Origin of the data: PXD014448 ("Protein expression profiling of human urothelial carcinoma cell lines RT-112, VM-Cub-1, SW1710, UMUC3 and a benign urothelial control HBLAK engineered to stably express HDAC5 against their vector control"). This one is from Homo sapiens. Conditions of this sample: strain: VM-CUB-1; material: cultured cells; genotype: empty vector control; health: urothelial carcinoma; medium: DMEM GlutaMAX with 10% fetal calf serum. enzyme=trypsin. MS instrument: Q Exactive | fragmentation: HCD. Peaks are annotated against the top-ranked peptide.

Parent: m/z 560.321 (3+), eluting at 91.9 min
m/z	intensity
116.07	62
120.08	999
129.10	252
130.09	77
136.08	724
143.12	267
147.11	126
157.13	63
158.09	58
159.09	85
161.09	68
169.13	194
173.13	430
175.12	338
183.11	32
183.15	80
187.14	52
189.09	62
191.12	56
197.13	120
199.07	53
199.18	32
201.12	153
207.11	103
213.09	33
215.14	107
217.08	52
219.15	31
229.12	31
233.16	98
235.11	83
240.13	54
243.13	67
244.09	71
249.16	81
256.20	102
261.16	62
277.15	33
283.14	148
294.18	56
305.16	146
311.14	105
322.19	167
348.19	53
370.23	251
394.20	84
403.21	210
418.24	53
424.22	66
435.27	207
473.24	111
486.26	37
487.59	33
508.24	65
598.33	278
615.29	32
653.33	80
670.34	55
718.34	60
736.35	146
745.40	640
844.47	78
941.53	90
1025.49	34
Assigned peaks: no ion series assigned
What it could be: not identified